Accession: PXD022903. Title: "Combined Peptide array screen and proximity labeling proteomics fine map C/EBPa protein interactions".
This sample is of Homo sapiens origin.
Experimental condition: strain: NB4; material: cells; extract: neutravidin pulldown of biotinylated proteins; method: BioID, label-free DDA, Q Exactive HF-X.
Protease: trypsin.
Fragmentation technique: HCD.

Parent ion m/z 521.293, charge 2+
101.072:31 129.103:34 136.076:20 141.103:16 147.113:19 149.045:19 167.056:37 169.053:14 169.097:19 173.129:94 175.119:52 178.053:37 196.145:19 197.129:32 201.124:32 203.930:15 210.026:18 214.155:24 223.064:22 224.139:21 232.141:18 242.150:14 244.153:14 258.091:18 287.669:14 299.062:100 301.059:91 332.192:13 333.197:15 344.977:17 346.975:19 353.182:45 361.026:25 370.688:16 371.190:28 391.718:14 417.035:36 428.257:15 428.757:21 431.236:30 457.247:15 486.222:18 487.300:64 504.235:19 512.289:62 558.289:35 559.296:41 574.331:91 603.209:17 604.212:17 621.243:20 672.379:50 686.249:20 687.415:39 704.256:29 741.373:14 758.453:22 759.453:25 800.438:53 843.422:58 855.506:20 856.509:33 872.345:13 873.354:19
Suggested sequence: QLQLQQQR (99%)
Modifications: none | Calculated mass: 1040.5727 Da | Intensity explained: 22% | Bonds covered: 5 of 7 | Precursor neutral mass: 1040.571 Da | Order not shown by the fragments: Q1-L2
Assignments: parent-H2O++ (512.29) | y6 (800.44) | y1 (175.12) | y5 (672.38) | b3-NH3 (353.18) | y4 (559.30) | a1 (101.07) | y3 (431.24) | a2 (214.16) | b2-H2O (224.14) | b2 (242.15)